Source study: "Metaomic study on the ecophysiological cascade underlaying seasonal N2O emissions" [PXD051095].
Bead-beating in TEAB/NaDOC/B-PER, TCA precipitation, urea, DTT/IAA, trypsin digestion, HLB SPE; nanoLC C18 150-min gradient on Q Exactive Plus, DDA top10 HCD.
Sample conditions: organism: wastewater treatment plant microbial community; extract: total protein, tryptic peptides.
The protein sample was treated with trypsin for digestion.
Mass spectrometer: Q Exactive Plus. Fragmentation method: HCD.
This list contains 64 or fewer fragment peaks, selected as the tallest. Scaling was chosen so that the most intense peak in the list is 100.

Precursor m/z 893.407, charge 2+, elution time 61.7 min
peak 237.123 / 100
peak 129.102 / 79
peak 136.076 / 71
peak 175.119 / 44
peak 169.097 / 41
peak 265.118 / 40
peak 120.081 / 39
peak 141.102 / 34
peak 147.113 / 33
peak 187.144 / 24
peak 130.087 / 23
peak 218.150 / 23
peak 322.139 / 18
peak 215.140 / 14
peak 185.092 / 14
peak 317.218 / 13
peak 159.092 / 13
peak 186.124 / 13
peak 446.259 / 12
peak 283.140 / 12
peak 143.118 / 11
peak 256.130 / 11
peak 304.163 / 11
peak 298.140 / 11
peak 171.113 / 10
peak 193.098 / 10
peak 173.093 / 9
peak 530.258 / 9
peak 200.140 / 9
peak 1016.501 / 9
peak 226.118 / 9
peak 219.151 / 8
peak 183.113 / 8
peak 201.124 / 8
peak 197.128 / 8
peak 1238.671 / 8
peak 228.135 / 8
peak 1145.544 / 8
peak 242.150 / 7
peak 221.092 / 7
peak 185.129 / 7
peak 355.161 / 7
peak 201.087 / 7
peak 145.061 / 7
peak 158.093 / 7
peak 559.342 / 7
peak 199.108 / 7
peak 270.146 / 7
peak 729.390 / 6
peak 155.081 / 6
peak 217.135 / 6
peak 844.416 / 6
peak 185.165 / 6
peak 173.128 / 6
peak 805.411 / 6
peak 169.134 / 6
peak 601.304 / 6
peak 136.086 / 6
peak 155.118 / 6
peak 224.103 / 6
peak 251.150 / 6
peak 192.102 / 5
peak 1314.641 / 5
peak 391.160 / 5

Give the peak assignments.
y1-H2O 129.10; y1-NH3 130.09; imm. Y 136.08; y1 147.11; y2-H2O 200.14; y2-NH3 201.12; y2 218.15; a2 237.12; internal SPA 256.13; b2 265.12; internal PAE 298.14; y3 317.22; b3 322.14; internal PAEG 355.16; b4-H2O 391.16; y4 446.26; y5 559.34; y7 805.41; y10-CH4SO 1016.50; y11-CH4SO 1145.54

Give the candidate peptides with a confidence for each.
TYGSPAEGM[Oxidation]ADMLEVAK, very likely, 95%

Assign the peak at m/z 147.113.
The peak at m/z 147.113 belongs to y1, i.e. the last residue (K), charge 1+.

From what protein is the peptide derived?
Copper-containing nitrite reductase (SAMN05216334_10335, A0A1H5SSX7, Nitrosomonas ureae), residues 213 to 229.

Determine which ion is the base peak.
The ion at m/z 237.123 is a2, corresponding to the first 2 residues (TY), charge 1+, minus CO.

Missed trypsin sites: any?
None were missed.